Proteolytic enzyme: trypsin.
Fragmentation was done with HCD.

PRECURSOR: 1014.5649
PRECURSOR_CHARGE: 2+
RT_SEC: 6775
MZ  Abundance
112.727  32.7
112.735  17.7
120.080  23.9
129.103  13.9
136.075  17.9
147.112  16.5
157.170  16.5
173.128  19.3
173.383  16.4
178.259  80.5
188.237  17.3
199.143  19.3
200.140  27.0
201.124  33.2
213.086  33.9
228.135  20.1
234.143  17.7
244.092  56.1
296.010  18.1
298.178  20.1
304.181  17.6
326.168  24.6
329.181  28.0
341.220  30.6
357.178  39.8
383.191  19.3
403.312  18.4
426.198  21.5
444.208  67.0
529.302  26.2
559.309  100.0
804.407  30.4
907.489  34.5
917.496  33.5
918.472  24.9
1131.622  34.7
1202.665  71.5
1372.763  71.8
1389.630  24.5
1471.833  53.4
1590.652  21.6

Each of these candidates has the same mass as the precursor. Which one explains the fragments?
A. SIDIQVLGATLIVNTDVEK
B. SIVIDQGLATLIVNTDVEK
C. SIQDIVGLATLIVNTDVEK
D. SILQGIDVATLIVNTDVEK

The answer is C.

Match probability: 99%
Interpreted peaks:
129.10 y1-H2O
147.11 y1
173.13 a2
201.12 b2
329.18 b3
341.22 internal VGLA
357.18 internal IQD
426.20 b4-H2O
444.21 b4
804.41 y7
917.50 y8
1131.62 y10
1202.67 y11
1372.76 y13
1471.83 y14